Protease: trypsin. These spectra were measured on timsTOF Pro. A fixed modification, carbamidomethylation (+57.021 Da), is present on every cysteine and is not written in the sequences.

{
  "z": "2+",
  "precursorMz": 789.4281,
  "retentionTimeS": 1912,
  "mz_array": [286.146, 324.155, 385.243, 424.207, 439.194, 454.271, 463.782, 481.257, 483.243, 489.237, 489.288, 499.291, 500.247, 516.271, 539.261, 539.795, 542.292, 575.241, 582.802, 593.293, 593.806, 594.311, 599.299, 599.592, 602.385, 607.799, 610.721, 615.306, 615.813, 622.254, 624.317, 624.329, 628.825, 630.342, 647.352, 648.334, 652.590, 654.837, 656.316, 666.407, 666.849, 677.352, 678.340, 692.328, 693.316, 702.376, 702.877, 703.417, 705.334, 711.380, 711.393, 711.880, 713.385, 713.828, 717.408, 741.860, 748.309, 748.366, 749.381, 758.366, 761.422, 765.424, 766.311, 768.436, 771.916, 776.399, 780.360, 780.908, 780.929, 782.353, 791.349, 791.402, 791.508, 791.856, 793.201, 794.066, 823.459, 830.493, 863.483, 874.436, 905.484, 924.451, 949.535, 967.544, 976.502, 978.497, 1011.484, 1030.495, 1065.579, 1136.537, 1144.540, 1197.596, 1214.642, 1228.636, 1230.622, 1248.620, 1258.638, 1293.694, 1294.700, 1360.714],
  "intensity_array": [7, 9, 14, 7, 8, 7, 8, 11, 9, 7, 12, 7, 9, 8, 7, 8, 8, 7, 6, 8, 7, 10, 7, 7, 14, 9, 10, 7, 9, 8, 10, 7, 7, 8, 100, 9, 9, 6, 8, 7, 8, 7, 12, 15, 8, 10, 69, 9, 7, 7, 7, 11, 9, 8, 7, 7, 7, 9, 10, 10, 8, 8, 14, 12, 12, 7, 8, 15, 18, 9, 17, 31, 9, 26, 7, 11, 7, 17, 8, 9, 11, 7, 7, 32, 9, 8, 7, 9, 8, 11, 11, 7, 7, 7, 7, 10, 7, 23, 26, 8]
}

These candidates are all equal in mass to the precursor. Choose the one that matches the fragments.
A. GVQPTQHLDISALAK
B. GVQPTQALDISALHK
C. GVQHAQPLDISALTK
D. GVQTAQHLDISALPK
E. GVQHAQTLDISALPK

GVQPTQHLDISALAK (A). b and y ions matched: 11 for A, 5 for B, 3 for C, 3 for D and 3 for E.

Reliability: 0.99
Fragment annotation:
y4-NH3 385.243
b5 483.243
y10-NH3²⁺ 539.795
b6-H2O 593.293
y6 602.385
b12-H2O²⁺ 615.306
b12-NH3²⁺ 615.813
b12²⁺ 624.317
y12²⁺ 647.352
PTQHLD internal 692.328
y13-H2O²⁺ 702.376
y13-NH3²⁺ 702.877
y13²⁺ 711.393
y7 717.408
b7 748.366
prec-NH3²⁺ 780.929
y8 830.493
y9-H2O 949.535
y9 967.544
b9 976.502
b12-NH3 1230.622
y12 1293.694
y12 M+1 1294.700
b13 1360.714